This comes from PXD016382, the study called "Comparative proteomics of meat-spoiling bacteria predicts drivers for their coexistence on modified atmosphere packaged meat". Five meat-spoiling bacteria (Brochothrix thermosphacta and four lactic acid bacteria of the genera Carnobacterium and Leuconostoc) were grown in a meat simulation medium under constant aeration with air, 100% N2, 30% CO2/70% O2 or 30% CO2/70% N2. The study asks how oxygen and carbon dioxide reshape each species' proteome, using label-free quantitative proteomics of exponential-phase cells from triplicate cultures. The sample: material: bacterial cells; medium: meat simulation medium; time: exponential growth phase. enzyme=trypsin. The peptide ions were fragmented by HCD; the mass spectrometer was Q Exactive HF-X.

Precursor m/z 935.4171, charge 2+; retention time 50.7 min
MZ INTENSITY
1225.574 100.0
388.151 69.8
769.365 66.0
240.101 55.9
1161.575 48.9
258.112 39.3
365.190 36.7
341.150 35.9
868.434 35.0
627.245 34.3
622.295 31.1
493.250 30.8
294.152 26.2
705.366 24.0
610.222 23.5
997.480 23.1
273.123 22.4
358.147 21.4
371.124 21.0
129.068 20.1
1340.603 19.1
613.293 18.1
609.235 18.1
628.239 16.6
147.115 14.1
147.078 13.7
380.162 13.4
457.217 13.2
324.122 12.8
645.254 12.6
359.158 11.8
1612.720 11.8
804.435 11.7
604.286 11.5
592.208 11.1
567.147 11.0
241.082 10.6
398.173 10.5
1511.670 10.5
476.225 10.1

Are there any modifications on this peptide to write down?
Yes, the peptide is modified: oxidation on M15.

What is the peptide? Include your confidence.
{"EQTGNDPMEVFEQAM[Oxidation]K": "99%"}

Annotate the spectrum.
  147.115 y1
  240.101 b2-H2O
  241.082 b2-NH3
  258.112 b2
  273.123 int TGN
  294.152 y2
  341.150 b3-H2O
  358.147 int PME
  359.158 b3
  365.190 y3
  388.151 int TGND
  398.173 b4-H2O
  457.217 int PMEV
  476.225 y4-NH3
  493.250 y4
  604.286 y5-H2O
  613.293 y10++
  622.295 y5
  627.245 b6-H2O
  645.254 b6
  705.366 y6-CH4SO
  769.365 y6
  804.435 y7-CH4SO
  868.434 y7
  997.480 y8
  1161.575 y10-CH4SO
  1225.574 y10
  1340.603 y11
  1511.670 y13
  1612.720 y14

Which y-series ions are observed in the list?
y1, y2, y3, y4, y5, y6, y7, y8, y10, y11, y13 and y14.

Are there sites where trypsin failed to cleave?
No missed sites.